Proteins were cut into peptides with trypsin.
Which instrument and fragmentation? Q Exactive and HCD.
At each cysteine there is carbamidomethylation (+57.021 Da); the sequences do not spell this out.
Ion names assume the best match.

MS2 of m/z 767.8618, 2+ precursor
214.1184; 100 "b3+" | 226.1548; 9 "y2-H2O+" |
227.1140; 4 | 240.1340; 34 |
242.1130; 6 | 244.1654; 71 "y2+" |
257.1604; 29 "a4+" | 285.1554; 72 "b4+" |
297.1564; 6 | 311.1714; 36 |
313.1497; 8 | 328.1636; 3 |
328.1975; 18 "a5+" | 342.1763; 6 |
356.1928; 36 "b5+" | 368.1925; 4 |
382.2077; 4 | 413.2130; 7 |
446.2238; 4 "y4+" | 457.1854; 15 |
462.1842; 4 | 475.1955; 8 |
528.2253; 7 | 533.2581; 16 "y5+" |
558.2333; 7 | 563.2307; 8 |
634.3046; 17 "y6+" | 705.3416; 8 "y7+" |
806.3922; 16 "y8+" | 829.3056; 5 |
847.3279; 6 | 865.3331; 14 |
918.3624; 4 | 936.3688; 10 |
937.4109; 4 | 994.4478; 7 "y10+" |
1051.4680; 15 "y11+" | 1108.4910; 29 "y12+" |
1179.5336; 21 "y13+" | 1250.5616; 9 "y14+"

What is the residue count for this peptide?
18 amino acid residues.

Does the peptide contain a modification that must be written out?
Modifications to report: none.

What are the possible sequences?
{"AAAAAAGGGMTATSSDPK": "99%"}

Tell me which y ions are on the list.
y2, y4, y5, y6, y7, y8, y10, y11, y12, y13 and y14.

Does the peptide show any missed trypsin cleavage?
There are none.